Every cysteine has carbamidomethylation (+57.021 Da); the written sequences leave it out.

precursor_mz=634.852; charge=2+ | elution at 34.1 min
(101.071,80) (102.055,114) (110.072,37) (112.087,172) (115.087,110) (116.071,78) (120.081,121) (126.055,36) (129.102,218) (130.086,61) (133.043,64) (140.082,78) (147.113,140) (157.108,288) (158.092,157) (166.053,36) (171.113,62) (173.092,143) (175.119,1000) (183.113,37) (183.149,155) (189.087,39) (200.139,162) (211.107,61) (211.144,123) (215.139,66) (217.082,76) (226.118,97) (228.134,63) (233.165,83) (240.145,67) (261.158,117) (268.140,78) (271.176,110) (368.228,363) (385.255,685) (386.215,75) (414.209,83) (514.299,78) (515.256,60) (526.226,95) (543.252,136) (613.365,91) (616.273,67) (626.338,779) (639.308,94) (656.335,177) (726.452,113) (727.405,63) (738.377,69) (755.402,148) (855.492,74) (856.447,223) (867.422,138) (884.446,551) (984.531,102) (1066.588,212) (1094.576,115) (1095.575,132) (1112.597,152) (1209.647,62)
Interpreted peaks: y1 175.119, y3 385.255, y4 514.299, y5 613.365, y6 726.452, y7 855.492, y8 984.531, y9 1112.597, b3 414.209, b4 543.252, b5 656.335, b6 755.402, b7 884.446, b9 1094.576, y1-H2O 157.108, y1-NH3 158.092, y2-NH3 271.176, y3-NH3 368.228, y9-NH3 1095.575, b2-NH3 268.140, b4-NH3 526.226, b5-NH3 639.308, b6-NH3 738.377, b7-NH3 867.422, a3 386.215, a4 515.256, a6 727.405, a7 856.447, a9 1066.588, p-NH3++ 626.338, int. PL-CO 183.149, int. PL 211.144, imm Q 101.071, imm E 102.055, imm R-NH3 112.087
Best match: RQEELVEPLR
Assignment confidence: firm, 99%
Matched intensity: 76%
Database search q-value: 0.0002
Protein's organism: Synechococcus elongatus
Neutral mass: 1267.689 Da
Residues whose order the peaks leave open: P8-L9

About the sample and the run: The sample analysed here came from Synechococcus elongatus PCC 7942 = FACHB-805. Sample conditions: strain: PCC 7942; material: isolated thylakoid membranes; genotype: wild type; medium: BG11; treatment: growth light (40 µmol photons m-2 s-1); time: 14 days. The enzyme used for digestion was trypsin. Tandem mass spectra were obtained on Q Exactive.